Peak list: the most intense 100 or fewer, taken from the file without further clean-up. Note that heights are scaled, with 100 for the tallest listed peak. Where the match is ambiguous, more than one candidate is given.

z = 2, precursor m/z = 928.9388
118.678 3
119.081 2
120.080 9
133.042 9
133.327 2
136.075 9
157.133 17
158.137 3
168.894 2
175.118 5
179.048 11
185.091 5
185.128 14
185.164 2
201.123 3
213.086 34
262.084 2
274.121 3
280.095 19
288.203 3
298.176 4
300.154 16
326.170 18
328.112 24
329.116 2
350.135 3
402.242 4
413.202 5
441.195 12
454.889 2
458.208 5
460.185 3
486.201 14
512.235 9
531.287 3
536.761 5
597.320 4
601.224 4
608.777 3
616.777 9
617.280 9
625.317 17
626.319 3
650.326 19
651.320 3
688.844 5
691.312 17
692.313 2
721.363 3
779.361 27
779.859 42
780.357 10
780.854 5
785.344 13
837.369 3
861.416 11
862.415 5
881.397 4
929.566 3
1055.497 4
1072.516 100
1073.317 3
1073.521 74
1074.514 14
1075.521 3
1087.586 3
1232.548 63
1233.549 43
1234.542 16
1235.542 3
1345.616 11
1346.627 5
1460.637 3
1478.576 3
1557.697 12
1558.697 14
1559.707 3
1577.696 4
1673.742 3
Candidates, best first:
1. ALDPDIC[+57.0215]PNGIC[+57.0215]ENLR: secure, 99%
Mods: carbamidomethylation on C7 and carbamidomethylation on C12
Chemical formula: C76H125N23O27S2
Monoisotopic mass: 1855.8557 Da
Error: +4.0 ppm
Explained intensity: 82%
Cleavages seen: 12 of 15
Neutral mass: 1855.863 Da
Order not fixed by the main ion series: A1-L2, P8-N9, G10-I11
Fragment matches:
mz,ion
133.042,immonium C(cam)
157.133,a2
158.137,a2 M+1
175.118,y1
185.091,internal-DP-CO
185.128,b2
213.086,internal-DP
274.121,internal-IC[+57.0215]
288.203,y2
300.154,b3
326.170,internal-LDP
328.112,internal-DPD
329.116,internal-DPD M+1
402.242,y3
441.195,internal-LDPD
460.185,internal-GIC[+57.0215]E
486.201,internal-PDIC[+57.0215]
512.235,b5
531.287,y4
536.761,y9++
597.320,a6
616.777,y10++
617.280,y10++ M+1
625.317,b6
626.319,b6 M+1
691.312,y5
692.313,y5 M+1
779.361,y13++
779.859,y13++ M+1
780.357,y13++ M+2
780.854,y13++ M+3
785.344,b7
861.416,y7
862.415,y7 M+1
1055.497,y9-NH3
1072.516,y9
1073.521,y9 M+1
1232.548,y10
1233.549,y10 M+1
1234.542,y10 M+2
1235.542,y10 M+3
1345.616,y11
1346.627,y11 M+1
1460.637,y12
1557.697,y13
1558.697,y13 M+1
1559.707,y13 M+2

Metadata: The sample analysed here came from Homo sapiens. Recorded for this sample: fraction: 02. Tandem mass spectra were obtained by HCD.